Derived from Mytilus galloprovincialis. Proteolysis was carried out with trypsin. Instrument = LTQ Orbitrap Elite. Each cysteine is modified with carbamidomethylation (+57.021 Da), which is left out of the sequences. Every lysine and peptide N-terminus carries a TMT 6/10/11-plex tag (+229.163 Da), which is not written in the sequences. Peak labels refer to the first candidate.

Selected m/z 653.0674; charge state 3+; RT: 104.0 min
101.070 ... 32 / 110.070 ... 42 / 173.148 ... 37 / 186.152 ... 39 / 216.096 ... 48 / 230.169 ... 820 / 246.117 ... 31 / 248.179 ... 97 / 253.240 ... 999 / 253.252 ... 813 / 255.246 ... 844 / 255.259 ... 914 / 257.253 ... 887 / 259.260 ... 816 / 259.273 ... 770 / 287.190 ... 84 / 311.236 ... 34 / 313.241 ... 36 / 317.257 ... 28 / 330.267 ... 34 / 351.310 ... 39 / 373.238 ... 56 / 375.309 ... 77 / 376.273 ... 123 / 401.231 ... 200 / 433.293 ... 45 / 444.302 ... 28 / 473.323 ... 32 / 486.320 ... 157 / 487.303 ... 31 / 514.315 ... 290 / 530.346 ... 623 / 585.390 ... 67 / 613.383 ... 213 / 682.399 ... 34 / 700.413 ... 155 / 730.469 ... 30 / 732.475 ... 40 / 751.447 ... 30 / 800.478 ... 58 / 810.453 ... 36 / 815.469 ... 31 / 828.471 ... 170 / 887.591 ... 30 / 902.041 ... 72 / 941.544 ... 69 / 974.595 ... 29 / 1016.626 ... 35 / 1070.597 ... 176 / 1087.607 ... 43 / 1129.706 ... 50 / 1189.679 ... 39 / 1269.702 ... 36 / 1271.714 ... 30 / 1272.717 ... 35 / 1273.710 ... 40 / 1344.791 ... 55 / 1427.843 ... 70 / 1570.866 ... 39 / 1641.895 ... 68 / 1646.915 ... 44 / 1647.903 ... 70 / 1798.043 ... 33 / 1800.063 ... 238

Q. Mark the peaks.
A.
  230.169 intact tag
  530.346 y3
  514.315 b3
  613.383 b4
  401.231 b2
  1070.597 b8
  828.471 b6
  486.320 a3
  700.413 b5
  376.273 y1
  287.190 b1
  1427.843 b9
  585.390 a4
  800.478 a6
  373.238 a2
  433.293 y2
  810.453 b6-18
  682.399 b5-18
  101.070 immonium Q
  444.302 y4^2+

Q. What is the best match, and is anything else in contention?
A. GNLVSQLEKPGK, 99%

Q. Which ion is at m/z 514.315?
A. You are looking at b3 at m/z 514.315, which corresponds to the first 3 residues (GNL), charge 1+.

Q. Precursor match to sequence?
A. Calculated m/z 653.0732 implies an error of -8.8 ppm.